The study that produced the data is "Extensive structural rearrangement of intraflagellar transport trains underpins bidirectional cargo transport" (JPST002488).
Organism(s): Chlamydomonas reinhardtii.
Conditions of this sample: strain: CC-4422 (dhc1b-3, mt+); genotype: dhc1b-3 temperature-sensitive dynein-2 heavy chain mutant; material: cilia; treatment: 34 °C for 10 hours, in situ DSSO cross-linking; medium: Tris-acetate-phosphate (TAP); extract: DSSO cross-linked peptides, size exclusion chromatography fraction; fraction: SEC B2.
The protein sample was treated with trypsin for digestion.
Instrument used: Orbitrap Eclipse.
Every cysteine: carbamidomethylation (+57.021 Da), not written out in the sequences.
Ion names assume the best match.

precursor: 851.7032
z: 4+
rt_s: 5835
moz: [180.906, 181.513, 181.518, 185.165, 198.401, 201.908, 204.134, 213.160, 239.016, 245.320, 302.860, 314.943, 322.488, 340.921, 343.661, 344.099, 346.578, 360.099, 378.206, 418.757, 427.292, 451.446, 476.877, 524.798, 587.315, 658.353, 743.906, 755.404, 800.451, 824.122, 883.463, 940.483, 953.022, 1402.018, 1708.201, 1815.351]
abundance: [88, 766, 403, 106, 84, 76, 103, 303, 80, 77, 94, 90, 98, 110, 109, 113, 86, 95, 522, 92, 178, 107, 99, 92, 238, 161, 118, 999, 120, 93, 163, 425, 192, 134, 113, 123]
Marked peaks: 185.165 = a2 | 204.134 = y2 | 213.160 = b2 | 378.206 = y9++ | 427.292 = b4 | 587.315 = y7 | 658.353 = y8 | 755.404 = y9 | 883.463 = y11 | 940.483 = y12
Rank 1: LVITPLTDICYITLSQALGMFLGGAPAGPAGTGK (0.60)
Observed mass: 3402.784 Da